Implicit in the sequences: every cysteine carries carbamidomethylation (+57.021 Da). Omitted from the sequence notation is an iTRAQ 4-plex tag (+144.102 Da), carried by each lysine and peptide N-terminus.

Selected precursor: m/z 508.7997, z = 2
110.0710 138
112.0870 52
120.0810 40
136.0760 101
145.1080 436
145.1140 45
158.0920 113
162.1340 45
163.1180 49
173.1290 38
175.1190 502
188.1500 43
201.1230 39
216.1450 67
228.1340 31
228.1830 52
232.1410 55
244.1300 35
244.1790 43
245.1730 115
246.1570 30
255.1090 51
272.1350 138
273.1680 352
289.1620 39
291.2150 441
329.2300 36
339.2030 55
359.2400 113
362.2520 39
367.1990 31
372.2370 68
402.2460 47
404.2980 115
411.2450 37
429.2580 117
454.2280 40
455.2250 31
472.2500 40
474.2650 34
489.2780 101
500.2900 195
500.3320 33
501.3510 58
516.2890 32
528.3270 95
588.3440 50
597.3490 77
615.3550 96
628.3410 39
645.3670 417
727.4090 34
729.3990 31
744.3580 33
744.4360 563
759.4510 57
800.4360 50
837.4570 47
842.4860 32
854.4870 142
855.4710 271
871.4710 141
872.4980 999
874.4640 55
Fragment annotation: 112.0870: Imm-R-NH3; 145.1080: whole tag; 158.0920: y1-NH3; 173.1290: SL-CO internal; 175.1190: y1; 201.1230: SL internal; 228.1340: LN internal; 244.1300: GVS internal; 245.1730: a1; 272.1350: y2-NH3; 273.1680: b1; 289.1620: y2; 372.2370: b2; 402.2460: y3; 411.2450: b3-H2O; 429.2580: b3; 472.2500: y4-NH3; 489.2780: y4; 500.2900: precursor-NH3²⁺; 500.3320: a4; 528.3270: b4; 588.3440: y5; 597.3490: b5-H2O; 615.3550: b5; 628.3410: y6-NH3; 645.3670: y6; 727.4090: y7-NH3; 744.4360: y7; 842.4860: b7
Matches:
1. QVGVSLNR - 0.99
Precursor mass error: -4.7 ppm
Explained intensity: 52%
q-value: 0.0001
Source protein: Phosphatidate phosphatase LPIN1 (Lpin1, Q91ZP3)
Protein positions: 844-851
Organism: Mus musculus
Order not shown by the fragments: none

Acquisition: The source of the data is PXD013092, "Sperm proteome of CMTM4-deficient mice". Sample from Mus musculus. Peptides were produced with trypsin as the protease. Data acquired on Q Exactive.